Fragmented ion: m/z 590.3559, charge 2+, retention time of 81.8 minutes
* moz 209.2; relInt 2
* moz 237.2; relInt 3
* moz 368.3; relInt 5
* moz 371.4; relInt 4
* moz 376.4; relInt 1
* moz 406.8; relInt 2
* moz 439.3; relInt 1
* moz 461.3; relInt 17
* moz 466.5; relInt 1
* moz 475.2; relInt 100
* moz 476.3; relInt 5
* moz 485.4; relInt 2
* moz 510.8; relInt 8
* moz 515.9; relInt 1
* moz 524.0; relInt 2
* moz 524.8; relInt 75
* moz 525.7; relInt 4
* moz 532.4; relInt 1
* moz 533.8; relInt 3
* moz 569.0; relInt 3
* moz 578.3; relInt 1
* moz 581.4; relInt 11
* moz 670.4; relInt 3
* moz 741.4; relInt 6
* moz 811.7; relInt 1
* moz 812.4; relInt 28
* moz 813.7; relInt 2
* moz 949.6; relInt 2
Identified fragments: y3 at 368.3, y4 at 439.3, b3 at 485.4, b5 at 670.4, b6 at 741.4, b7 at 812.4, b8 at 949.6, b8++ at 475.2, b9++ at 524.8, precursor-H2O++ at 581.4
Sequence: [+229.1629]-ALAGQAAHVL
Confidence: secure, 99%
Modifications: a TMT 6/10/11-plex tag on the N-terminus
Chemical formula: C50[13C]4H91N14[15N]O14
Share of listed intensity explained: 79%
Protein: Highly reducing polyketide synthase sdnO (PAPYR_8743, A0ABQ8UFG9)
Position in protein: 2879-2888
Protein's organism: Paratrimastix pyriformis
Order not fixed by the main ion series: A1-A3, G4-Q5

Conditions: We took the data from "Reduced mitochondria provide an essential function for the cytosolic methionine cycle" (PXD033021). Source organism: Paratrimastix pyriformis. The proteins were cleaved with trypsin. The instrument in this experiment was Orbitrap Fusion; ions were fragmented by CID. Fragment tolerance: 0.5 m/z.